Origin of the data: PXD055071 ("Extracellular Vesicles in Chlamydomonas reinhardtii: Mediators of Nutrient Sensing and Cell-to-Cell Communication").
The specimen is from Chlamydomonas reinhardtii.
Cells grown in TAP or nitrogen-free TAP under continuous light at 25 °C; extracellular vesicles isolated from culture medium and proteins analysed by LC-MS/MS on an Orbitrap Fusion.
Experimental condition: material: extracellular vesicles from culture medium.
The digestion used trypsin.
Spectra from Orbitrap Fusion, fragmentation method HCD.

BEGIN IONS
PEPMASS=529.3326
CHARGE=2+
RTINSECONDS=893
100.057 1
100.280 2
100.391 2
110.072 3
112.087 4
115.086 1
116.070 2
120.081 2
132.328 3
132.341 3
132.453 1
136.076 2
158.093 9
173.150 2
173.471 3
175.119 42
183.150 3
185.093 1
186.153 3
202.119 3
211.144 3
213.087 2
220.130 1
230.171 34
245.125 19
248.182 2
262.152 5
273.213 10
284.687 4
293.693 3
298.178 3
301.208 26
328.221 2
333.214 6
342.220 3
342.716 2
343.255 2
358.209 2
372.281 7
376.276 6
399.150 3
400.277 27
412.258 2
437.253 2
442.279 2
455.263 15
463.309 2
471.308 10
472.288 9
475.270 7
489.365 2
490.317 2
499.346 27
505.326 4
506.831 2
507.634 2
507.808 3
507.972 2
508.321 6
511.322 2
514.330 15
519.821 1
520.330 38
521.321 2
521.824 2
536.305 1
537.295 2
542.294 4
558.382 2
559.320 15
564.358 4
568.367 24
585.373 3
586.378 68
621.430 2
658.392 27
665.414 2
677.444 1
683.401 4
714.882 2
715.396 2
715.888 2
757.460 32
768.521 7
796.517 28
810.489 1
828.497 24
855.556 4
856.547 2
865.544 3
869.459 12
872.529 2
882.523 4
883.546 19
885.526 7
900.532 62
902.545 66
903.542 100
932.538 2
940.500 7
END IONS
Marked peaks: Imm-R-NH3 = 112.087, y1-NH3 = 158.093, y1 = 175.119, PL-CO internal = 183.150, SP internal = 185.093, PL internal = 211.144, whole tag = 230.171, y2-NH3 = 245.125, y2 = 262.152, a1 = 273.213, SPL internal = 298.178, b1 = 301.208, y3-NH3 = 358.209, a2 = 372.281, b2 = 400.277, y4-NH3 = 455.263, y4 = 472.288, b3 = 499.346, parent-H2O^2 = 520.330, y5-NH3 = 542.294, a4 = 558.382, y5 = 559.320, b4-H2O = 568.367, b4 = 586.378, y6 = 658.392, b5-H2O = 665.414, y7 = 757.460, a6 = 768.521, b6 = 796.517, a7 = 855.556, b7-H2O = 865.544, b7 = 883.546
Likeliest peptide: [+229.1629]-AVVSPLSR
Match probability: 99%
Explained intensity: 54%
Cleavages seen: 6 of 7
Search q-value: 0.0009
Source protein: Phosphoglycerate mutase (CHLRE_06g293150v5, A0A2K3DQE1)
Precursor neutral mass: 1056.651 Da
Stretches of unproven order: P5-L6